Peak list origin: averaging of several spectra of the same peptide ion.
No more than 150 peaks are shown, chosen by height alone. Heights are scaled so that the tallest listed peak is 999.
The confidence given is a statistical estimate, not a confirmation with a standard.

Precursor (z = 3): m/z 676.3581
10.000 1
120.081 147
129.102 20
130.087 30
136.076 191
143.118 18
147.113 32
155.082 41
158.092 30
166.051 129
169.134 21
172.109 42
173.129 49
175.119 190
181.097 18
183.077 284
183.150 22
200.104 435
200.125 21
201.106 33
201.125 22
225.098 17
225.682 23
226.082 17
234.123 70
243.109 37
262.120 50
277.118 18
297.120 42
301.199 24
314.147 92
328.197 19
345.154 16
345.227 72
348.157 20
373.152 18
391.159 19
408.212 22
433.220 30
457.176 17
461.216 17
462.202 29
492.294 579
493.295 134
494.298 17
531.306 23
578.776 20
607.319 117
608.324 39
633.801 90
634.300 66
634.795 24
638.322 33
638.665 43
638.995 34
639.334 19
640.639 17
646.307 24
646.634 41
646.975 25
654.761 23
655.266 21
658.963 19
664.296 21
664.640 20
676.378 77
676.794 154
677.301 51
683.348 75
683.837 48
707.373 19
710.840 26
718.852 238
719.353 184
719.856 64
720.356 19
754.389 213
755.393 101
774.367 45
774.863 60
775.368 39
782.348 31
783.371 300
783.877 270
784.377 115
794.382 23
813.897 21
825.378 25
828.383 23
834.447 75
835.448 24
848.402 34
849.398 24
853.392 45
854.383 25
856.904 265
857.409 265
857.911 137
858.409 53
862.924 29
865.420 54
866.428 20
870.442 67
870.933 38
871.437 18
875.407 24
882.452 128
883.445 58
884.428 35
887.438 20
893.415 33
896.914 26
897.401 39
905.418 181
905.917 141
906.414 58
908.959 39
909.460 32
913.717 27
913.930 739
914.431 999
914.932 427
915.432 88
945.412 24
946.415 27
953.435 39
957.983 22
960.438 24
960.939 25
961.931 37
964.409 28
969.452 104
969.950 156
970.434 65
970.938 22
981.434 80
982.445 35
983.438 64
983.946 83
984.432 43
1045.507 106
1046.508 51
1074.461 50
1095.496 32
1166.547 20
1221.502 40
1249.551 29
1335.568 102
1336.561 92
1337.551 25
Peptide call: TQDILLVAQYQFDFGLR (strong)
Mods: none | Theoretical neutral mass: 2026.0524 Da | Residues the ladder does not order: T1-Q9, G15-L16
Interpreted peaks:
175.119  y_1
345.227  y_3
492.294  y_4
607.319  y_5
754.389  y_6
882.452  y_7
1045.507  y_8
158.092  y_1-NH3
328.197  y_3-NH3
865.420  y_7-NH3
433.220  y_7-NH3++
578.776  y_9-NH3++
391.159  internal QFD
120.081  imm F
136.076  imm Y
493.295  y_4 isotope
494.298  y_4 2nd isotope
608.324  y_5 isotope
755.393  y_6 isotope
866.428  y_7-NH3 isotope
883.445  y_7 isotope
1046.508  y_8 isotope

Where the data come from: Sample source (organism): Escherichia coli. For these spectra the fragmentation method was HCD.